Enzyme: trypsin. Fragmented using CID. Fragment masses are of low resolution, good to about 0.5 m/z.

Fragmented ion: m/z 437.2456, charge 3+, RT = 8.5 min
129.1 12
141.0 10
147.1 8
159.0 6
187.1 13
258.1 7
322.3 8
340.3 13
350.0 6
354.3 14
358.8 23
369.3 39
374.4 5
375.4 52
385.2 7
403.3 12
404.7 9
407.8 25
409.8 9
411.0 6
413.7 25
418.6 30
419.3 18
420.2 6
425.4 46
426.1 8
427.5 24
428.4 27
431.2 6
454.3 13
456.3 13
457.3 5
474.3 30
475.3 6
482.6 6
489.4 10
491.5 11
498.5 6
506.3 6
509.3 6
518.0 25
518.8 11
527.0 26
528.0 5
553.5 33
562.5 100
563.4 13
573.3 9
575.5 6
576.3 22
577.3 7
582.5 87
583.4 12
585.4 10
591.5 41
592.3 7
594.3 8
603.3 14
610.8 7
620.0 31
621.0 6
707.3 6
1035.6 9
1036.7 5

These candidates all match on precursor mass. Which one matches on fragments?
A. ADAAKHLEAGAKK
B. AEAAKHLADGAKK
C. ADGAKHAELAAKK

A (ADAAKHLEAGAKK).

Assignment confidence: confident, 99%
Interpreted peaks: {"y1+": 147.1, "y4+": 403.3, "y5+": 474.3, "y6+": 603.3, "y7++": 358.8, "y8++": 427.5, "y9++": 491.5, "y10++": 527.0, "y11++": 562.5, "y11+++": 375.4, "y12++": 620.0, "y12+++": 413.7, "b2+": 187.1, "b3+": 258.1, "b6+": 594.3, "b7+": 707.3, "b7++": 354.3, "b9++": 454.3, "b11+": 1035.6, "b12++": 582.5, "y1-H2O+": 129.1, "y4-H2O+": 385.2, "y5-H2O+": 456.3, "y11-H2O++": 553.5, "y12-H2O++": 610.8, "b6-H2O+": 576.3, "b8-H2O++": 409.8, "b11-H2O++": 509.3, "b12-H2O++": 573.3, "a2+": 159.0, "y10-H2O++ or b11++": 518.0, "y5+ iso1": 475.3, "b11+ iso1": 1036.7}